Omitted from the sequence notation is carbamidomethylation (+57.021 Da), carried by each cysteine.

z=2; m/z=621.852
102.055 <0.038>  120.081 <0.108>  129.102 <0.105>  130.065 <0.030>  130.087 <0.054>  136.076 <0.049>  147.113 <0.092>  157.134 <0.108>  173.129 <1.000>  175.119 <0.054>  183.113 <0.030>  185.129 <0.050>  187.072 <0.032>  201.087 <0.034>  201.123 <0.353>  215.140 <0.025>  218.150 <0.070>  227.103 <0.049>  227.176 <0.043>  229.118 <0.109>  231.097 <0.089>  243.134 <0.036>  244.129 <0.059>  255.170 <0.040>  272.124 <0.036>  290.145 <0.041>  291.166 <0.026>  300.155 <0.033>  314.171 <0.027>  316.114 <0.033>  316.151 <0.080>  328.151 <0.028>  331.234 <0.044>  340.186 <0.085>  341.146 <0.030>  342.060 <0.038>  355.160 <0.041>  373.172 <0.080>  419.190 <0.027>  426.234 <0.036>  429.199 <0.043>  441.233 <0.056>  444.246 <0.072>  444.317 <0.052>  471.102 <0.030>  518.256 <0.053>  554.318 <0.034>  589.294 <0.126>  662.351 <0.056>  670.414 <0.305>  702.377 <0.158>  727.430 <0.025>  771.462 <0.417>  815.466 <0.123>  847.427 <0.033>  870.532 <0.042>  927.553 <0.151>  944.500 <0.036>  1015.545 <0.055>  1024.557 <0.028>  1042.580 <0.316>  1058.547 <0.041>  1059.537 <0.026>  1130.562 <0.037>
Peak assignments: 173.129 is a(2), 771.462 is y(7), 201.123 is b(2), 1042.580 is y(10), 670.414 is y(6), 927.553 is y(9), 229.118 is int. LD, 157.134 is int. LA-CO, 129.102 is y(1)-H2O, 147.113 is y(1), 340.186 is int. PEL, 316.151 is b(3), 373.172 is b(4), 218.150 is y(2), 441.233 is int. TPEL, 130.087 is y(1)-NH3, 444.317 is y(4), 185.129 is int. LA, 227.103 is int. PE, 331.234 is y(3), 227.176 is int. LL, 870.532 is y(8), 355.160 is b(4)-H2O, 102.055 is imm. E, 243.134 is int. EL, 272.124 is int. DGV, 183.113 is b(2)-H2O, 328.151 is int. TPE, 215.140 is int. EL-CO
Peptide: SLDGVTPELLAK
Posterior probability: 0.99
Alternative assignments: none in contention
Share of listed intensity explained: 69%; Protein: Transcription termination/antitermination protein NusA (nusA, A0AAW9CVH8); Position in protein: 436-447; Species: Burkholderia thailandensis

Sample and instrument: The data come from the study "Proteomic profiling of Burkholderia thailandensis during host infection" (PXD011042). Organisms in this study: Homo sapiens and Burkholderia thailandensis. The study applies BONCAT labelling (azidonorleucine incorporated through an engineered methionyl-tRNA synthetase, then biotin click chemistry and streptavidin enrichment) to Burkholderia thailandensis. It profiles the bacterial proteome during infection of A549 human lung epithelial cells and compares it with bacterial monoculture in LB. Input lysates and enriched eluates were analysed, with three biological replicates per condition for the quantitative comparison. Digestion of the proteins employed trypsin. Spectrometer: Q Exactive.